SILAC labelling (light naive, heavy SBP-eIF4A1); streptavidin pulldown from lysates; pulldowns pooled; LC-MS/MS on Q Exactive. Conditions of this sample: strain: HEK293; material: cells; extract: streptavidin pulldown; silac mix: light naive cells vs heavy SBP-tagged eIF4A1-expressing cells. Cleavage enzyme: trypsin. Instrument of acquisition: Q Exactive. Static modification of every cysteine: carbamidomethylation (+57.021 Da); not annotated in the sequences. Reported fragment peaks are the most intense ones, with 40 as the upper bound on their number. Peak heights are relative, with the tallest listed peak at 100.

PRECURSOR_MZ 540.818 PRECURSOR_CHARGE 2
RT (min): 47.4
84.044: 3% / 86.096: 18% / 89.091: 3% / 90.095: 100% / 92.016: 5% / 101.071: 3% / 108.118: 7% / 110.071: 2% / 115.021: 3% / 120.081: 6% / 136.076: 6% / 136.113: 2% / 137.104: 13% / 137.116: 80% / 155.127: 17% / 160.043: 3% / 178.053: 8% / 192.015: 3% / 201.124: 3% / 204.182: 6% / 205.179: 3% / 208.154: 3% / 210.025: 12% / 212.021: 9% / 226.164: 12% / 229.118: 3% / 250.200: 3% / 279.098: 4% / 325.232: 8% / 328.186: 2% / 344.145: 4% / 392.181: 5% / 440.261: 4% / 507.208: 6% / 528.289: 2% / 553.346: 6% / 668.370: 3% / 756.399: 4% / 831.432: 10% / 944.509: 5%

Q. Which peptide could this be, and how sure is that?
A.
#1 K[Label:13C(6)15N(2)]LYDIDVAK[Label:13C(6)15N(2)] (prob. 0.99)

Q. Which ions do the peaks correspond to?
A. 137.116: y1-H2O, 86.096: immonium L/I, 155.127: y1, 226.164: y2, 831.432: y7, 325.232: y3, 553.346: y5, 507.208: int(YDID), 136.076: immonium Y, 392.181: int(LYD), 944.509: y8, 440.261: y4, 756.399: b6, 344.145: int(DID), 250.200: b2, 208.154: y2-H2O, 668.370: y6, 528.289: b4, 328.186: int(IDV)

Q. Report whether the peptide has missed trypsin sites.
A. No site was missed.

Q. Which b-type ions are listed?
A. b2, b4 and b6.

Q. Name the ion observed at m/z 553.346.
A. The ion at m/z 553.346 is y5, corresponding to the last 5 residues (IDVAK), charge 1+.

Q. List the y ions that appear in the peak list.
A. y1, y2, y3, y4, y5, y6, y7 and y8.